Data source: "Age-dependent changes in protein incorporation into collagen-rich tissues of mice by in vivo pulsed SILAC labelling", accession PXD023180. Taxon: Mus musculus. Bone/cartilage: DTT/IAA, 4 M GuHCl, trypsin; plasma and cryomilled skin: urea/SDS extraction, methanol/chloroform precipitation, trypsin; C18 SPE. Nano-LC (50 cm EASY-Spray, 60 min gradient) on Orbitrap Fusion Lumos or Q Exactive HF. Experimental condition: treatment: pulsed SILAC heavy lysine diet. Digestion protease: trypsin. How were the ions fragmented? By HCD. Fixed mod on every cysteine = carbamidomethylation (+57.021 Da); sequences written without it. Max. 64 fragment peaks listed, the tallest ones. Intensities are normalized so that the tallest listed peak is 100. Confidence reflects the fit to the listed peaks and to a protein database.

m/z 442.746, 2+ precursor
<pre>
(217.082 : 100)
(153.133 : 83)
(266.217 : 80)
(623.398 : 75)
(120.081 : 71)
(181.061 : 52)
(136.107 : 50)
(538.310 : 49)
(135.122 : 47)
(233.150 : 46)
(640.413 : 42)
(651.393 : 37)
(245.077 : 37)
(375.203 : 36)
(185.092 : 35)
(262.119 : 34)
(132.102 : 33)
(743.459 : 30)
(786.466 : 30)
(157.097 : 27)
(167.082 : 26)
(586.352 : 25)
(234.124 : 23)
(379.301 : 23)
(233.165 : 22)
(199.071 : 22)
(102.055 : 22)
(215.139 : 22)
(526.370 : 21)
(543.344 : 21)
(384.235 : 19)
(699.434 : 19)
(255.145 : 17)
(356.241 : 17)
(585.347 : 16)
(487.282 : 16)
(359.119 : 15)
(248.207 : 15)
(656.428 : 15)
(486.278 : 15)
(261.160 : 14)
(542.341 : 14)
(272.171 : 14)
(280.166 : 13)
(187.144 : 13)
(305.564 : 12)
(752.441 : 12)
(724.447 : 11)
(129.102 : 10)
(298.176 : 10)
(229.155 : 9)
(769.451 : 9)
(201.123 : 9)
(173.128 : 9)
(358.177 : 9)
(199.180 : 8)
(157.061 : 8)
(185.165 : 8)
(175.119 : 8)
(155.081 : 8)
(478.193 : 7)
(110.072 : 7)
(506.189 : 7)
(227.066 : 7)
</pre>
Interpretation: DENFILK(+6) [0.99]
Mods: a heavy SILAC label on K7 | Chemical formula: C34[13C]6H63N9O13 | Calculated monoisotopic mass: 883.4747 Da | Bond coverage: 6 of 6
Peaks accounted for:
<pre>
(217.082 : 100) "a2"
(153.133 : 83) "y1"
(266.217 : 80) "y2"
(623.398 : 75) "?"
(120.081 : 71) "Imm-F"
(181.061 : 52) "?"
(136.107 : 50) "y1-NH3"
(538.310 : 49) "?"
(135.122 : 47) "y1-H2O"
(233.150 : 46) "?"
(640.413 : 42) "y5"
(651.393 : 37) "?"
(245.077 : 37) "b2"
(375.203 : 36) "internal NFI"
(185.092 : 35) "?"
(262.119 : 34) "?"
(132.102 : 33) "?"
(743.459 : 30) "?"
(786.466 : 30) "?"
(157.097 : 27) "?"
(167.082 : 26) "?"
(586.352 : 25) "?"
(234.124 : 23) "?"
(379.301 : 23) "y3"
(233.165 : 22) "?"
(199.071 : 22) "?"
(102.055 : 22) "Imm-E"
(215.139 : 22) "?"
(526.370 : 21) "y4"
(543.344 : 21) "?"
(384.235 : 19) "?"
(699.434 : 19) "?"
(255.145 : 17) "?"
(356.241 : 17) "?"
(585.347 : 16) "?"
(487.282 : 16) "?"
(359.119 : 15) "b3"
(248.207 : 15) "y2-H2O"
(656.428 : 15) "?"
(486.278 : 15) "?"
(261.160 : 14) "?"
(542.341 : 14) "?"
(272.171 : 14) "?"
(280.166 : 13) "?"
(187.144 : 13) "?"
(305.564 : 12) "?"
(752.441 : 12) "?"
(724.447 : 11) "?"
(129.102 : 10) "?"
(298.176 : 10) "?"
(229.155 : 9) "?"
(769.451 : 9) "y6"
(201.123 : 9) "?"
(173.128 : 9) "?"
(358.177 : 9) "?"
(199.180 : 8) "?"
(157.061 : 8) "?"
(185.165 : 8) "?"
(175.119 : 8) "?"
(155.081 : 8) "?"
(478.193 : 7) "a4"
(110.072 : 7) "?"
(506.189 : 7) "b4"
(227.066 : 7) "b2-H2O"
</pre>